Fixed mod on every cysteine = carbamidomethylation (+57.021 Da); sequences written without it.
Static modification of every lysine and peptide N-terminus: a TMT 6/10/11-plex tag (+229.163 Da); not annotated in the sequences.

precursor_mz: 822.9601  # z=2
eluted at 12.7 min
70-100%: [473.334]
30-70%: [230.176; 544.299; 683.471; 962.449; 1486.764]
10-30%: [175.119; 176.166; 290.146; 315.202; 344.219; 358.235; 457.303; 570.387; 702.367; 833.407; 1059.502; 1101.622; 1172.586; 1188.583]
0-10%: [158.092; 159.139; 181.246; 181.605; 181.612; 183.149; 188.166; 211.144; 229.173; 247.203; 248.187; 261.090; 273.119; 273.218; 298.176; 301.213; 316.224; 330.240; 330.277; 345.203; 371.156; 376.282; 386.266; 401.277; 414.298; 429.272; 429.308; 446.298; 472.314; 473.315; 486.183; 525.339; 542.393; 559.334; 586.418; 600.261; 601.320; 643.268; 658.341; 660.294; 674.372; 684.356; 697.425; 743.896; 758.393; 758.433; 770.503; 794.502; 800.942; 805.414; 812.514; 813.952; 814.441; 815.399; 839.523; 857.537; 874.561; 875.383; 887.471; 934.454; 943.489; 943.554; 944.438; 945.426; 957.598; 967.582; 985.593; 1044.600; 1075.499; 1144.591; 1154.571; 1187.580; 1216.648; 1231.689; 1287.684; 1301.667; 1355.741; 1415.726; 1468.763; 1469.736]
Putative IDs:
* QADGTMEPLPK, 0.90
Chemical formula: C66[13C]8H123N15[15N]2O22S
Calculated monoisotopic mass: 1643.8958 Da
Error: +6.0 ppm
Backbone bonds with an ion: 10 of 10
Stretches of unproven order: none
Identified fragments:
| m/z | ion |
|---|---|
| 183.149 | int(PL-CO) |
| 211.144 | int(PL) |
| 261.090 | int(ME) |
| 330.240 | a1 |
| 358.235 | b1 |
| 376.282 | y1 |
| 401.277 | a2 |
| 429.272 | b2 |
| 473.334 | y2 |
| 544.299 | b3 |
| 586.418 | y3 |
| 601.320 | b4 |
| 674.372 | a5 |
| 683.471 | y4 |
| 684.356 | b5-H2O |
| 702.367 | b5 |
| 794.502 | y5-H2O |
| 805.414 | a6 |
| 812.514 | y5 |
| 813.952 | parent-H2O++ |
| 814.441 | parent-NH3++ |
| 815.399 | b6-H2O |
| 833.407 | b6 |
| 934.454 | a7 |
| 943.554 | y6 |
| 944.438 | b7-H2O |
| 945.426 | b7-NH3 |
| 962.449 | b7 |
| 1044.600 | y7 |
| 1059.502 | b8 |
| 1101.622 | y8 |
| 1144.591 | a9 |
| 1154.571 | b9-H2O |
| 1172.586 | b9 |
| 1216.648 | y9 |
| 1287.684 | y10 |
Probably mixed in: NIILSSQPGTDDR (2+), giving y1 175.119, y2 290.146, b2 457.303, b3 570.387, b5 770.503, b6 857.537, b7 985.593, b11 1355.741

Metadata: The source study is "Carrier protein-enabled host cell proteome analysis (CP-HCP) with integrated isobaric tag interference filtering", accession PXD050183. This sample is of Escherichia coli origin. Sample conditions: strain: DH5-alpha; material: cell lysate digest; medium: LB broth. Cleaved with trypsin. Measured on Orbitrap Fusion (HCD).